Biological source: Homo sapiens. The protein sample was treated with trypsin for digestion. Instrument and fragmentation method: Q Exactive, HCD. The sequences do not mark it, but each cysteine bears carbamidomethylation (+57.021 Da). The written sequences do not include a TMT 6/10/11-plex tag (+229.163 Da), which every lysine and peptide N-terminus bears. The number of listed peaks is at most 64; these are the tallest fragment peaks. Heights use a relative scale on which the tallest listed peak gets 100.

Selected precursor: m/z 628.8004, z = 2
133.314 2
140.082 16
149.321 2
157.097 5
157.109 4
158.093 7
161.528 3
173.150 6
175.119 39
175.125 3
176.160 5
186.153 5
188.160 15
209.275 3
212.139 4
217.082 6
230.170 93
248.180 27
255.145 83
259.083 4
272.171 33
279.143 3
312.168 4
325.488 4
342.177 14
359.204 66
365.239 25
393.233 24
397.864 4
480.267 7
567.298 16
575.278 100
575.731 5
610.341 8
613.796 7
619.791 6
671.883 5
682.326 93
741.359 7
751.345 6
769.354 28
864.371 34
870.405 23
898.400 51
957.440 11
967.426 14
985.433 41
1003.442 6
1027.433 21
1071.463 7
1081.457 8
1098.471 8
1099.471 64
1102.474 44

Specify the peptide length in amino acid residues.
Peptide length = 9 residues.

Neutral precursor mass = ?
The calculation (m/z − 1.00728) × 2 returns 1255.586 Da.

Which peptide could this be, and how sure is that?
YSSDSESPR (0.99)

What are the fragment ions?
575.28 is y5 | 230.17 is tag ion | 682.33 is b4 | 255.15 is y2-NH3 | 359.20 is y3 | 898.40 is b6 | 985.43 is b7 | 175.12 is y1 | 864.37 is y8 | 272.17 is y2 | 769.35 is b5 | 365.24 is a1 | 393.23 is b1 | 870.41 is a6 | 567.30 is b3 | 342.18 is y3-NH3 | 967.43 is b7-H2O | 957.44 is a7 | 480.27 is b2 | 741.36 is a5 | 158.09 is y1-NH3 | 751.35 is b5-H2O | 619.79 is precursor-H2O++ | 217.08 is internal SE | 157.11 is y1-H2O

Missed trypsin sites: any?
No site was missed.